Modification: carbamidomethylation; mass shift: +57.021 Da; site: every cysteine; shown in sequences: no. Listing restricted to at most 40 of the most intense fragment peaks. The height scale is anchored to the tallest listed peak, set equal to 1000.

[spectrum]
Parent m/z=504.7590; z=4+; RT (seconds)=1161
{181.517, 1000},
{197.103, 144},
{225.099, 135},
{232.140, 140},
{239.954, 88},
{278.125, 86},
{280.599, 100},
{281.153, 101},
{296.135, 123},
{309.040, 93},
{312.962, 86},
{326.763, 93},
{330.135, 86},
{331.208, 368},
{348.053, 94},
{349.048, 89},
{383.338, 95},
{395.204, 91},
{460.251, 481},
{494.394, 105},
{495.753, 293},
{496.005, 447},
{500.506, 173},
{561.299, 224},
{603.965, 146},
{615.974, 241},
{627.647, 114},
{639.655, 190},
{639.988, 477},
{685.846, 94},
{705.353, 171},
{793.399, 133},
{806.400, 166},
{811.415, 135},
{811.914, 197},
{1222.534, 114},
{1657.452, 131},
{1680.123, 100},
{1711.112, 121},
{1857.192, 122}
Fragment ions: y2 +GR at 232.140, y3 +V at 331.208, y4 +E at 460.251, y5 +T at 561.299, y5^2 at 281.153, y7 +GS at 705.353, y8 +T at 806.400, y16^2 at 811.415, y18^3 +SH at 615.974, y19^3 +A at 639.655, b4 at 395.204, prec-NH3^4 at 500.506, internal ASH-H2O at 278.125, internal ASH at 296.135, y16^2 iso1 at 811.914
Sequence: VASHPGVDKTAFTGSTEVGR
Confidence: probable
Modified residues: none
Elemental formula: C86H138N26O30
Calculated monoisotopic mass: 2015.0072 Da
Matched intensity: 39%
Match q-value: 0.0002
Order taken from the database: S3-H4, P5-F12, G14-S15, G19-R20

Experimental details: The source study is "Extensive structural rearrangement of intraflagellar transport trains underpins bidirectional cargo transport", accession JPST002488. Source organism: Chlamydomonas reinhardtii. Protease used: trypsin. What were the spectra measured on? Orbitrap Eclipse.